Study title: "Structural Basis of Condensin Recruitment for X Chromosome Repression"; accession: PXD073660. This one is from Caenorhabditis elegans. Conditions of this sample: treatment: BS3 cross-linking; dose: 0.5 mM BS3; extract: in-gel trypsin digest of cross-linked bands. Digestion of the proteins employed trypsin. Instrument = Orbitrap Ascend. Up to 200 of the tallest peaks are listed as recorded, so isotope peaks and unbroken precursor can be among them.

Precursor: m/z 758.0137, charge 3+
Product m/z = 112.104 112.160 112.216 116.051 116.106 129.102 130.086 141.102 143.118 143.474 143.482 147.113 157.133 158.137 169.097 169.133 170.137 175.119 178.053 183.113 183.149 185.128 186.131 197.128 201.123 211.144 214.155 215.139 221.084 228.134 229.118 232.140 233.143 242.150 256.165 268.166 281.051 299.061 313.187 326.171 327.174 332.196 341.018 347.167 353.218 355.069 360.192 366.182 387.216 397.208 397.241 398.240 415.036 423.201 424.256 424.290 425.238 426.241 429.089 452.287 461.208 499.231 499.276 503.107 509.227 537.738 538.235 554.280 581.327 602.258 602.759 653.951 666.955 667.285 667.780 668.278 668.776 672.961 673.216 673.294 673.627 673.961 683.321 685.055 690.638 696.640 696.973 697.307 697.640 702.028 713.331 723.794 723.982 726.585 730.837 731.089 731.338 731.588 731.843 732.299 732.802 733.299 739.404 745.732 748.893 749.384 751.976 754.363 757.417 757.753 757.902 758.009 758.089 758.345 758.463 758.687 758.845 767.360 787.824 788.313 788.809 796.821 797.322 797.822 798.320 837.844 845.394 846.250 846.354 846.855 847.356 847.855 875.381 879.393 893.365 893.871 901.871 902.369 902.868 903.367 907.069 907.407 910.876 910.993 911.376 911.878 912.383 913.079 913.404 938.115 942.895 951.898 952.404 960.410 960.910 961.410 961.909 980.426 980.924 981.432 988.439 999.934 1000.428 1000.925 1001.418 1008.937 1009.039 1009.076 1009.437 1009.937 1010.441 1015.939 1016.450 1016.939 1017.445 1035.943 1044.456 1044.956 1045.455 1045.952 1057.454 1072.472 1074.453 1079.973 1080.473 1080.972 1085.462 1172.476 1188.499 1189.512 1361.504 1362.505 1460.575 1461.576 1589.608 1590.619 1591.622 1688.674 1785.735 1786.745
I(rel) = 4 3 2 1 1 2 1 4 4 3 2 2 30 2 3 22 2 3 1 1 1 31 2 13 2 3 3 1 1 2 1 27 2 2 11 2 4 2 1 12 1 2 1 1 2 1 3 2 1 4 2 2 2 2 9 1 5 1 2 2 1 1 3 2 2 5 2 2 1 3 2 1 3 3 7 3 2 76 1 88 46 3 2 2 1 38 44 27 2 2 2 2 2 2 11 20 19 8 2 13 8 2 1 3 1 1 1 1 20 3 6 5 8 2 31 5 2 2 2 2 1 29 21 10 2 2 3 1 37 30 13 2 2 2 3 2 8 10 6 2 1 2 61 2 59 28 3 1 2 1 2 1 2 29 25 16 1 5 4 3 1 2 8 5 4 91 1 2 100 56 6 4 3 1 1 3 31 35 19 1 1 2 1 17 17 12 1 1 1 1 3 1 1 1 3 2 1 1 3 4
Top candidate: LAAPVEVEEMEGD(cam)NNRNDGR (confidence 90%)
Modified residues: carbamidomethylation on D13; Monoisotopic mass: 2271.0186 Da; Precursor error: +0.3 ppm; Protein match: Condensin complex subunit dpy-26 (dpy-26, G5EGE9); Stretches of unproven order: N15-R16
Explained peaks: 141.102 (AP-CO internal), 157.133 (a2), 158.137 (a2 isotope), 169.097 (AP internal), 169.133 (PV-CO internal), 170.137 (PV-CO internal isotope), 175.119 (y1), 185.128 (b2), 186.131 (b2 isotope), 197.128 (PV internal), 201.123 (VE-CO internal), 229.118 (VE internal), 232.140 (y2), 233.143 (y2 isotope), 256.165 (b3), 268.166 (APV internal), 326.171 (PVE internal), 327.174 (PVE internal isotope), 347.167 (y3), 353.218 (b4), 366.182 (y6^2+), 397.208 (APVE internal), 423.201 (y7^2+), 424.290 (a5), 425.238 (PVEV internal), 426.241 (PVEV internal isotope), 452.287 (b5), 461.208 (y4), 509.227 (y8^2+), 537.738 (y9^2+), 538.235 (y9^2+ isotope), 554.280 (PVEVE internal), 581.327 (b6), 602.258 (y10^2+), 602.759 (y10^2+ isotope), 667.780 (y11^2+), 668.278 (y11^2+ isotope), 668.776 (y11^2+ 2nd isotope), 672.961 (y17^3+), 673.294 (y17^3+ isotope), 673.627 (y17^3+ 2nd isotope), 673.961 (y17^3+ 3rd isotope), 683.321 (PVEVEE internal), 696.640 (y18^3+), 696.973 (y18^3+ isotope), 697.307 (y18^3+ 2nd isotope), 697.640 (y18^3+ 3rd isotope), 732.299 (y12^2+), 732.802 (y12^2+ isotope), 733.299 (y12^2+ 2nd isotope), 758.009 (precursor^3+), 758.345 (precursor^3+ isotope), 788.313 (y13-NH3^2+), 788.809 (y13-NH3^2+ isotope), 796.821 (y13^2+), 797.322 (y13^2+ isotope), 797.822 (y13^2+ 2nd isotope), 798.320 (y13^2+ 3rd isotope), 837.844 (y14-NH3^2+), 845.394 (y7), 846.354 (y14^2+), 846.855 (y14^2+ isotope), 847.356 (y14^2+ 2nd isotope), 847.855 (y14^2+ 3rd isotope), 901.871 (y15-H2O^2+), 902.369 (y15-NH3^2+), 902.868 (y15-NH3^2+ isotope), 903.367 (y15-NH3^2+ 2nd isotope), 910.876 (y15^2+), 911.376 (y15^2+ isotope), 911.878 (y15^2+ 2nd isotope), 912.383 (y15^2+ 3rd isotope), 951.898 (y16-NH3^2+), 952.404 (y16-NH3^2+ isotope), 960.410 (y16^2+), 960.910 (y16^2+ isotope), 961.410 (y16^2+ 2nd isotope), 961.909 (y16^2+ 3rd isotope), 999.934 (y17-H2O^2+), 1008.937 (y17^2+), 1009.437 (y17^2+ isotope), 1009.937 (y17^2+ 2nd isotope), 1010.441 (y17^2+ 3rd isotope), 1035.943 (y18-NH3^2+), 1044.456 (y18^2+), 1044.956 (y18^2+ isotope), 1045.455 (y18^2+ 2nd isotope), 1045.952 (y18^2+ 3rd isotope), 1079.973 (y19^2+), 1080.473 (y19^2+ isotope), 1080.972 (y19^2+ 2nd isotope)